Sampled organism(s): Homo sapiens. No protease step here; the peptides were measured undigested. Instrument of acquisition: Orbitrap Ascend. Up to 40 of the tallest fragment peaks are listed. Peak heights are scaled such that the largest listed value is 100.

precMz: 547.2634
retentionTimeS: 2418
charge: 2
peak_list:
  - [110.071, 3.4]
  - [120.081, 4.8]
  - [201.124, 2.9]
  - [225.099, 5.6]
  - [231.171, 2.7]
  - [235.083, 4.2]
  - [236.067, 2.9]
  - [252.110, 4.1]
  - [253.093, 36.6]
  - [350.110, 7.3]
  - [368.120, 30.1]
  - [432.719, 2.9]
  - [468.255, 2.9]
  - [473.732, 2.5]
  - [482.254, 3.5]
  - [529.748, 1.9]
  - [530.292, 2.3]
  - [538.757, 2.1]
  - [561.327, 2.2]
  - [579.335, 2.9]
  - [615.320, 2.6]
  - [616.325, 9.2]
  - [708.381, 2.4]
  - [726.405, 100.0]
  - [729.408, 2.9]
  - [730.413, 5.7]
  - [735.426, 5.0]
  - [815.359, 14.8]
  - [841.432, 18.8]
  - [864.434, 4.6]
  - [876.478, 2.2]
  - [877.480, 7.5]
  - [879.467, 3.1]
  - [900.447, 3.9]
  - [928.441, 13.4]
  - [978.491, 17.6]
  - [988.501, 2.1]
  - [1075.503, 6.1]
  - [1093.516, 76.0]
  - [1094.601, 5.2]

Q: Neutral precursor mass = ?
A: Result 1092.512 Da; calc: (m/z − 1.00728) × 2.

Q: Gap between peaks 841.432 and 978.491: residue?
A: Difference 137.059, in line with histidine (H) (residue mass 137.059).

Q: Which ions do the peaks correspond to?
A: Imm-H at 110.071; Imm-F at 120.081; a(2) at 225.099; b(2)-H2O at 235.083; b(2) at 253.093; b(3)-H2O at 350.110; b(3) at 368.120; int. PGRHL at 561.327; y(6) at 726.405; b(7) at 815.359; y(7) at 841.432; a(8) at 900.447; b(8) at 928.441; y(8) at 978.491; precursor at 1093.516

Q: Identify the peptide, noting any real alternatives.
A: DHDPGRHLF (confidence 0.99)

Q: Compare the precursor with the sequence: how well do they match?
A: Expected m/z 547.2623; deviation +2.0 ppm.

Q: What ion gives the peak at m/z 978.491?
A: m/z 978.491 represents y(8), namely the last 8 residues (HDPGRHLF), charge 1+.

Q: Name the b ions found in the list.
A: b2, b3, b7 and b8.

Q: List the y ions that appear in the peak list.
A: y6, y7 and y8.